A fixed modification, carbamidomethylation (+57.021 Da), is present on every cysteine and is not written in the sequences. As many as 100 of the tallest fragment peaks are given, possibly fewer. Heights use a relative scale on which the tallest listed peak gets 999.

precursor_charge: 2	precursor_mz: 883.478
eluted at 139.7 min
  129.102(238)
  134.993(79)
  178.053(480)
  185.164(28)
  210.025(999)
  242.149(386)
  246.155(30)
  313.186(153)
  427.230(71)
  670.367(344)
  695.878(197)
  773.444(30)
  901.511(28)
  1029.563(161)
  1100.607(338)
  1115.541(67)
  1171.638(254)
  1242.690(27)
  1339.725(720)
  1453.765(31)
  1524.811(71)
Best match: LQANPAAAQQAETLIAR, probability 0.99
From protein: Glutathione S-transferase family protein (PP_2023, Q88LB2) | Position in protein: 82-98 | Taxon: Pseudomonas putida | Measured neutral mass: 1764.941 Da | Residues whose order the peaks leave open: L1-Q2, A11-I15, A16-R17
Fragment ions:
y2: 246.155
y7: 773.444
y8: 901.511
y9: 1029.563
y10: 1100.607
y11: 1171.638
y12: 1242.690
y13: 1339.725
y13++: 670.367
y14: 1453.765
y15: 1524.811
b2: 242.149
b3: 313.186
b4: 427.230

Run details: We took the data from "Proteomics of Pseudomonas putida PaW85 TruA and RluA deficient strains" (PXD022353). Material from Pseudomonas putida KT2440 was analysed. Cleavage enzyme: trypsin. The data come from LTQ Orbitrap XL.